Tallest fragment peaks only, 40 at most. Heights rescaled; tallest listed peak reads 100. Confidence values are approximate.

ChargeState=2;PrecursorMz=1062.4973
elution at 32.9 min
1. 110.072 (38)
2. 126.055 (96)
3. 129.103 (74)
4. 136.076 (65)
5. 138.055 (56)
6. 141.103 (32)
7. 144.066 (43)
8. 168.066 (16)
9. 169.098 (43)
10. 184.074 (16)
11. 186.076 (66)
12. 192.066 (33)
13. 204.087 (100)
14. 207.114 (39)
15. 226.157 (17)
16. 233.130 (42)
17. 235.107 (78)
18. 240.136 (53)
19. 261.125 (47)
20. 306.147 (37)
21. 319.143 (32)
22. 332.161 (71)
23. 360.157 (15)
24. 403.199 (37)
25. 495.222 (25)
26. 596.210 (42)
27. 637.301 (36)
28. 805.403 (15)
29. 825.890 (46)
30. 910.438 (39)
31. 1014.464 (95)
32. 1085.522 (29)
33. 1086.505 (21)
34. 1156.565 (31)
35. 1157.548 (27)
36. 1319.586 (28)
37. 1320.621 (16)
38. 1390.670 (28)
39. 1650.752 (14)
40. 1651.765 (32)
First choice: AYAPAPYAYAAPKYYGSHY (99%)
Modifications: none
Monoisotopic mass: 2122.9789 Da
Mass error: +0.6 ppm
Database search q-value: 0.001
Observed mass: 2122.980 Da
Identified fragments: 110.072 -> H immonium; 136.076 -> Y immonium; 207.114 -> a2; 235.107 -> b2; 240.136 -> int(APA); 306.147 -> b3; 319.143 -> y2; 332.161 -> int(YAP); 403.199 -> b4; 637.301 -> int(PYAYAA); 805.403 -> b8; 825.890 -> y14++; 1014.464 -> y8; 1085.522 -> y9; 1156.565 -> y10; 1319.586 -> y11; 1390.670 -> y12; 1650.752 -> y14

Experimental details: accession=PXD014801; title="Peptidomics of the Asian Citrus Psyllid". The sample was taken from Diaphorina citri. Prep note: protease digestion skipped. The data come from Orbitrap Fusion Lumos.